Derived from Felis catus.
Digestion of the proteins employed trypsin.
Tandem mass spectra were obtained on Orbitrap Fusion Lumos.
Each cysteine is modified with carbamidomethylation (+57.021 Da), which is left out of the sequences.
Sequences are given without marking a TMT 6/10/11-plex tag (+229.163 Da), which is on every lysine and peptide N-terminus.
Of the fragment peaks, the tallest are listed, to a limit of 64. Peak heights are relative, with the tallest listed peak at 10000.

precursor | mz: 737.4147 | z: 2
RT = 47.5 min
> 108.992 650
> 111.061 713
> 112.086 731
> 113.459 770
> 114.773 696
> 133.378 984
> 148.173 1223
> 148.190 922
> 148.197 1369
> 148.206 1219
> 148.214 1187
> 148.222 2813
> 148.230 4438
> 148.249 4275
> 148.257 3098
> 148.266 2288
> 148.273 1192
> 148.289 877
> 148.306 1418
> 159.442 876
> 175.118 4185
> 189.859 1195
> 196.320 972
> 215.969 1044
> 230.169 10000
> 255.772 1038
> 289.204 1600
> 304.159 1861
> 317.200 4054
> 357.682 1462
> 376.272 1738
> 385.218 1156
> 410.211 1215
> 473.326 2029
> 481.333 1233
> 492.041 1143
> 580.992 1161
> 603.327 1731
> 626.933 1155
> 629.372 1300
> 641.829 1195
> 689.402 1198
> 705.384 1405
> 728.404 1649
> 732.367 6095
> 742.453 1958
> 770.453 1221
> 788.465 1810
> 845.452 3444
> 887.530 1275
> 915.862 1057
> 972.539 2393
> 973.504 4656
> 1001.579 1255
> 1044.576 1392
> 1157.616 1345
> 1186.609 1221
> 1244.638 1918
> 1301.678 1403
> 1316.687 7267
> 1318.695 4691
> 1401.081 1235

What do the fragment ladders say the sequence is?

The precursor m/z of 737.4147 at charge 2+ translates to a neutral mass of 1472.815 Da.

With water plus a proton (19.018) as the starting point, the y ladder from the C-terminus reads:
y1 175.118: +156.100 = R
y 629.372: +454.254 = a stretch of undetermined residues
y 742.453: +113.081 = L/I
y 972.539: +230.086 = a gap (could be E + T, in either order)
y 1157.616: +185.077 = a gap (could be A + N, or G + Q, in either order)
The gap from the last y ion to the whole peptide (MH+) is 316.21, which corresponds to S with the terminal +229.16

Beginning at a proton (1.007), read the b ions from the N-terminus:
b1 317.200: +316.193 = S with the terminal +229.16
b 603.327: +286.127 = a stretch of undetermined residues
b 732.367: +129.040 = E
b 845.452: +113.085 = L/I
b 973.504: +128.052 = Q
b 1186.609: +213.105 = a gap (could be G + R, or N + V, in either order)
(MH+ - H2O) less the final b ion: 269.20 = a gap (could be L/I + R, in either order)

Between the cleavages of b 603.327 and y 972.539, by the precursor mass: 101.04 = T
Between the cleavages of b 1186.609 and y 175.118, by the precursor mass: 113.10 = L/I

That gives S{185.077}TELQ{213.105}LR; these steps do not settle the rest. Leu and Ile weigh the same, so both are written L.

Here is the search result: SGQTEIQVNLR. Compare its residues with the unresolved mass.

185.077 = GQ (calculated 185.080)
213.105 = VN (calculated 213.111)
Peptide mass: 1472.815 Da (calculated).

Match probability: 0.99
Annotated peaks: 112.09: immonium R-NH3; 175.12: y1; 230.17: tag ion; 289.20: a1; 317.20: b1; 385.22: y3-NH3; 603.33: b4; 629.37: y5; 728.40: parent-H2O²⁺; 732.37: b5; 742.45: y6; 845.45: b6; 972.54: y8; 973.50: b7; 1157.62: y10; 1186.61: b9